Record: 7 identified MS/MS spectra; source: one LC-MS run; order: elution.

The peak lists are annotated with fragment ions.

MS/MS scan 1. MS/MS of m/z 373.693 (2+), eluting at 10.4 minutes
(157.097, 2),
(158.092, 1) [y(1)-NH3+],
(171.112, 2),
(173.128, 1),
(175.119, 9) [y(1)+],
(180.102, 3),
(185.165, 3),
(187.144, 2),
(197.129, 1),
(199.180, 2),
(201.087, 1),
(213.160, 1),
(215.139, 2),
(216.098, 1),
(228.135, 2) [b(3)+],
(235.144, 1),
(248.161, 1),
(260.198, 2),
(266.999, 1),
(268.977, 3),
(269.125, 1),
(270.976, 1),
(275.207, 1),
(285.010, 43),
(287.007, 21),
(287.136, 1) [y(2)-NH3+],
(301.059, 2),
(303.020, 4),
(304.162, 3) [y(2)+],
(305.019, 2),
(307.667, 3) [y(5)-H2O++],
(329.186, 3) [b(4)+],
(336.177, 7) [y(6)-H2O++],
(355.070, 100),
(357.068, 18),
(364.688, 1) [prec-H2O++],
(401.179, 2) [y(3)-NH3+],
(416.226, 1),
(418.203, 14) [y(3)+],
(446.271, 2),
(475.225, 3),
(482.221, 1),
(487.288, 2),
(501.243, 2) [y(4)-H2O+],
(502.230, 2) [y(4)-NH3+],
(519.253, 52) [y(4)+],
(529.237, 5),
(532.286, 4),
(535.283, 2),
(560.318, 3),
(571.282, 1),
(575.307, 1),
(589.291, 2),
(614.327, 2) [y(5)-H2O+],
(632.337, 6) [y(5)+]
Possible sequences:
1. GGLTNER: secure
Neutral mass: 745.371 Da

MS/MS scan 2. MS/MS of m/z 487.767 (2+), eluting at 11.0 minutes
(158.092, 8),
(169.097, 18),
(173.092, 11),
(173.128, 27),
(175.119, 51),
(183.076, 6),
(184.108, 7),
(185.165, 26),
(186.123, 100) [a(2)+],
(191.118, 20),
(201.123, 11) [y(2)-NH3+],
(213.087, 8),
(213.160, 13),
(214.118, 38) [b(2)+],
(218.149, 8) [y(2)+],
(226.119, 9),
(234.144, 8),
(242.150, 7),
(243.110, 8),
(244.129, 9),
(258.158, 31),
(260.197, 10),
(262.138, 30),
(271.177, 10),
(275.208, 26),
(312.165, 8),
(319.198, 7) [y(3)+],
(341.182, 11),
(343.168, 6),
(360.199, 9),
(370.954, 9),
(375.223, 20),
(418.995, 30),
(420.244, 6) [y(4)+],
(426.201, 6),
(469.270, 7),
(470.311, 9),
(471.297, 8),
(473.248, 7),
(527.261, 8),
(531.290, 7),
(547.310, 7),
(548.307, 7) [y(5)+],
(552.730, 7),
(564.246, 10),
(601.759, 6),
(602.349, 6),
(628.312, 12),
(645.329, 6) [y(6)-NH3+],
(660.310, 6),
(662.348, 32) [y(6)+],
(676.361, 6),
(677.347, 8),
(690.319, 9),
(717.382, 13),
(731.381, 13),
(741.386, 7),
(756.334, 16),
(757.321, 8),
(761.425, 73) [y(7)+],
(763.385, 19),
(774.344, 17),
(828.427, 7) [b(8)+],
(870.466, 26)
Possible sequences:
1. NVVNQTTAK: secure
Neutral mass: 973.519 Da

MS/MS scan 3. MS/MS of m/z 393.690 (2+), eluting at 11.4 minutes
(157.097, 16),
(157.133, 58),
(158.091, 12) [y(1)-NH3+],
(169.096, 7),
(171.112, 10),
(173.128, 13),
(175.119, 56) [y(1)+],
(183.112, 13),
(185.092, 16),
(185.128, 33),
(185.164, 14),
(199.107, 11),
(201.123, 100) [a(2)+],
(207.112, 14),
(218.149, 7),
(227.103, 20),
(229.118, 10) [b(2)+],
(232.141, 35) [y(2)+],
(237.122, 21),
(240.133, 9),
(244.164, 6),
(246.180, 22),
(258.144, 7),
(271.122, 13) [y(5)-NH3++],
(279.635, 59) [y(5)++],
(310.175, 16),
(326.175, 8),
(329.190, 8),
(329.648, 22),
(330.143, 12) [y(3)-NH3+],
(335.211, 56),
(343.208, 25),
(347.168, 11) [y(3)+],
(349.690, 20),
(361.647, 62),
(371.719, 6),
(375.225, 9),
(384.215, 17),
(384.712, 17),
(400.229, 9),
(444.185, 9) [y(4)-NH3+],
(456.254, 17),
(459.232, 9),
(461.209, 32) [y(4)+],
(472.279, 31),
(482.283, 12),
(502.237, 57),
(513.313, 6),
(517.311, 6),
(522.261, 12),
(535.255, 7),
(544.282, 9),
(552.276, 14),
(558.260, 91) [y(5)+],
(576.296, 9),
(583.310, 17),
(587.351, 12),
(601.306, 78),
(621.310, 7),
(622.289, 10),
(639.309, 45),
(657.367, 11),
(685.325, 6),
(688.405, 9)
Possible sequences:
1. DLPNDGR: probable
Neutral mass: 785.365 Da

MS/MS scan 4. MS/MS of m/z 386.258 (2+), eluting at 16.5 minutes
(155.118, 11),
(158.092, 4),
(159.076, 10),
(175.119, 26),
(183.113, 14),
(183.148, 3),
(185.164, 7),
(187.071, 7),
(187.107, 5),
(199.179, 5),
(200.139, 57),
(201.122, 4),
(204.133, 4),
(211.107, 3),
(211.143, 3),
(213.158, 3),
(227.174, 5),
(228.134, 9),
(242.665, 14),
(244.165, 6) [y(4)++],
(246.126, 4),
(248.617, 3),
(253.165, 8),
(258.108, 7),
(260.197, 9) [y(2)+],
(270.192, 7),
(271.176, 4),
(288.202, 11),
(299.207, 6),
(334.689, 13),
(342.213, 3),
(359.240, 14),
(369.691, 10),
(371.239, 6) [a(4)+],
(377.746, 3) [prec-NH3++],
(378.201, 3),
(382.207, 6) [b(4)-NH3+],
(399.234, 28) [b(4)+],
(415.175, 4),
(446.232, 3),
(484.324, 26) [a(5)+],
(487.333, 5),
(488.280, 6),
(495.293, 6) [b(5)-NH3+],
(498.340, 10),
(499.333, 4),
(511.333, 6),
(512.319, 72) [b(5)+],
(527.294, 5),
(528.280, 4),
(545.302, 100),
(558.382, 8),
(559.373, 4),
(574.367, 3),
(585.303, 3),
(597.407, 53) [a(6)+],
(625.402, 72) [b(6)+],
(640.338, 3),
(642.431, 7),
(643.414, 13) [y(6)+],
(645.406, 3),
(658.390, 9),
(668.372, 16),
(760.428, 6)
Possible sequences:
1. KGVNIIK: probable
Neutral mass: 770.501 Da

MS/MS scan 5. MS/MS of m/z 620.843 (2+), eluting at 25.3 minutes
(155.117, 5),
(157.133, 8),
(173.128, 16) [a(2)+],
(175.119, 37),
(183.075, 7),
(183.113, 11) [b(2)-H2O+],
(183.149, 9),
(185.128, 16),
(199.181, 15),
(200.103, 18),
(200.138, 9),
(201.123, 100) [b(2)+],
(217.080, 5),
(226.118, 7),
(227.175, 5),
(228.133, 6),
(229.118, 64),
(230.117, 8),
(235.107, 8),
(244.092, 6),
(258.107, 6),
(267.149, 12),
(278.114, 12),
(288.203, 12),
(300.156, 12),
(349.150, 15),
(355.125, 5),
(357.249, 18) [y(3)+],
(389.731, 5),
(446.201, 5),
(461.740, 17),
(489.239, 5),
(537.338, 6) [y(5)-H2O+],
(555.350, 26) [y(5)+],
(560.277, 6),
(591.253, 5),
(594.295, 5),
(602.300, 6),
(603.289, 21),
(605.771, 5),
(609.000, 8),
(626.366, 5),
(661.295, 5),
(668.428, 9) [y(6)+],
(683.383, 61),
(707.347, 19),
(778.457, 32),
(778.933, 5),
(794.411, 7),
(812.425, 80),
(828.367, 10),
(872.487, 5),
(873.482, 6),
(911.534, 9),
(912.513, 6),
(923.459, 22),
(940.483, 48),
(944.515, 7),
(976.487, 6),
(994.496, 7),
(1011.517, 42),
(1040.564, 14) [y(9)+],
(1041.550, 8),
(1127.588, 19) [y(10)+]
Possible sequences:
1. LSEDQLPTPIK: secure
Neutral mass: 1239.671 Da

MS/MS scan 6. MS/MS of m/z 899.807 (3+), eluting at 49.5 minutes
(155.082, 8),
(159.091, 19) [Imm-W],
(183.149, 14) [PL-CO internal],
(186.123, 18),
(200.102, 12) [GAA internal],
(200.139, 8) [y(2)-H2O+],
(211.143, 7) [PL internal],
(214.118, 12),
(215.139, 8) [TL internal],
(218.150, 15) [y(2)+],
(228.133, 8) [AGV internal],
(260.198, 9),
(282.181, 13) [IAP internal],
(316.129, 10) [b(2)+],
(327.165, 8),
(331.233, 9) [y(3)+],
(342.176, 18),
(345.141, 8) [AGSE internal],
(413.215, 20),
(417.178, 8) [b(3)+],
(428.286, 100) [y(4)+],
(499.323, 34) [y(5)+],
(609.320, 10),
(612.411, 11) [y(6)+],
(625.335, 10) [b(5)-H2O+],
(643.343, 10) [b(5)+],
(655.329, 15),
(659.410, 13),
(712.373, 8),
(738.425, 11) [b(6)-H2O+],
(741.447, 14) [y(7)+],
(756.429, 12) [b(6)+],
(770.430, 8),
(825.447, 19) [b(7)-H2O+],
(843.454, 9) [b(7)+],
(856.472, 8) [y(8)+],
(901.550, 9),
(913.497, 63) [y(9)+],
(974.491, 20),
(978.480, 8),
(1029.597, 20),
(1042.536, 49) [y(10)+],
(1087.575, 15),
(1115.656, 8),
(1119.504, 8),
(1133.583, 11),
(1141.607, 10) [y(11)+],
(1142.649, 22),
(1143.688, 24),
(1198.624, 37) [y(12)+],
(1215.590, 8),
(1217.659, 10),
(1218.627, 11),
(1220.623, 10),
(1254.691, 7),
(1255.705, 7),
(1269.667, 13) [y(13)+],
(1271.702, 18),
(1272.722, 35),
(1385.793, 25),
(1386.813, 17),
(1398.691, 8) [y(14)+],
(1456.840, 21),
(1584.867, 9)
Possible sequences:
1. WETLLLSLGAAGSEAGVEGDEIAPLAK: secure
Neutral mass: 2696.399 Da
Another precursor seems to contribute: NVQALEIELQSQLALK, charge 2, m/z 899.01; its peaks: b(2)+ 214.118, y(2)+ 260.198, b(3)+ 342.176, b(4)+ 413.215, y(6)+ 659.410, y(9)+ 1029.597

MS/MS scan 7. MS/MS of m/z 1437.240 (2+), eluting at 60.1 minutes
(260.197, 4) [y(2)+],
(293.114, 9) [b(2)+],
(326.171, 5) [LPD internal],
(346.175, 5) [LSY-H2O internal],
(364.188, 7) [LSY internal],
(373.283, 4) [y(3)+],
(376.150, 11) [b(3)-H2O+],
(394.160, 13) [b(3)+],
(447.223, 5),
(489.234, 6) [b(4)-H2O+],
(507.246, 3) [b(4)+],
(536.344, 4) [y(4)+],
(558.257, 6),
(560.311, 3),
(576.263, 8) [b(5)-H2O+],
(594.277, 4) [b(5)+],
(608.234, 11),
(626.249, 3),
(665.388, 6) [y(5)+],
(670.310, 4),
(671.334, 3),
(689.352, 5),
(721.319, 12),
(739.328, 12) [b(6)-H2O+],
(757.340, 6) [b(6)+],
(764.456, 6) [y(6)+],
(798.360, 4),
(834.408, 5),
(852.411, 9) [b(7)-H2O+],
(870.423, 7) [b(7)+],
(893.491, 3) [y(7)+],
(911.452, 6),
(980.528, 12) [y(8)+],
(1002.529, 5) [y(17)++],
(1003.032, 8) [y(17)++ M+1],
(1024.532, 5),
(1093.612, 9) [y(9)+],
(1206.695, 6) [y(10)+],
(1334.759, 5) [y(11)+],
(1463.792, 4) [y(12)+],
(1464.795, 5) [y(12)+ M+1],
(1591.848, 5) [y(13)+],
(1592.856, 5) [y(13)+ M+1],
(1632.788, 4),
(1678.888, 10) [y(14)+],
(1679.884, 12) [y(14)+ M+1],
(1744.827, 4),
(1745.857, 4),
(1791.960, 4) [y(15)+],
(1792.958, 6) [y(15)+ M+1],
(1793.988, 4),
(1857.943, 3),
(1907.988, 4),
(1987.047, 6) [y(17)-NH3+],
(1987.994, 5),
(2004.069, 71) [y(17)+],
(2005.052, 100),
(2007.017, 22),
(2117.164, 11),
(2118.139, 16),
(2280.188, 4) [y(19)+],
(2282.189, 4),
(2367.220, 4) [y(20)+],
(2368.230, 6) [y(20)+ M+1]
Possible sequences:
1. YETLSYLPDLSQEQLLSEVEYLLK: secure
Neutral mass: 2872.465 Da

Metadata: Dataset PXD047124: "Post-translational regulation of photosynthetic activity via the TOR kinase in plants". The sample was prepared from Nicotiana benthamiana. The study asks how TOR kinase regulates the chloroplast ppGpp synthase RSH3. Proteomic runs in Nicotiana benthamiana leaves test proximity labelling of proteins by TurboID-LST8 against a TurboID-YFP control (with or without co-expressed RSH3-GFP, 30 min or 2 h biotin). They also map phosphosites on immunoprecipitated RSH3 N-terminal region-GFP after TOR inhibition with AZD-8055 or a mock control. Agroinfiltrated leaves; biotin-labelled proteins enriched on streptavidin beads, or GFP-fusions immunoprecipitated with anti-GFP nanobody beads; on-bead or S-trap trypsin digestion; C18 nanoLC, Q Exactive Plus positive mode, top-10 DDA. Sample conditions: material: leaf; treatment: biotin labelling; time: 30 min; extract: streptavidin enrichment of biotinylated proteins. Proteins were proteolysed with trypsin. Fragmentation was carried out by HCD.